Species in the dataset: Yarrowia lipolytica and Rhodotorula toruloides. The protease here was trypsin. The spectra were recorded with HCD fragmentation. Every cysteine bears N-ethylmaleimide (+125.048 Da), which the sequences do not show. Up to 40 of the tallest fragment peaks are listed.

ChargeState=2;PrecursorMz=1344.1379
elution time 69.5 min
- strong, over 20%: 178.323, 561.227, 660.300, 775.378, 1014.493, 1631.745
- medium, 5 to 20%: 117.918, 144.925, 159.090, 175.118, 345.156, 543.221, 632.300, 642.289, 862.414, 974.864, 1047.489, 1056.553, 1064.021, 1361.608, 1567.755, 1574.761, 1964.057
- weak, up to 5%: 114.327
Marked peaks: 159.09: imm. W | 175.12: y1+ | 345.16: internal TGW | 543.22: b5-H2O+ | 561.23: b5+ | 632.30: a6+ | 642.29: b6-H2O+ | 660.30: b6+ | 775.38: y6+ | 862.41: y7+ | 1014.49: y20++ | 1047.49: y9+ | 1056.55: b10+ | 1064.02: y21++ | 1361.61: y12+ | 1567.76: y16-CH4SO+ | 1631.75: y16+
Sequences that fit:
- SETGWVPSVIGGGVQADANSPEM[Oxidation]VQR, probability 90%
Molecular formula: C113H179N33O41S
Intensity explained: 81%
Bond coverage: 8 of 25
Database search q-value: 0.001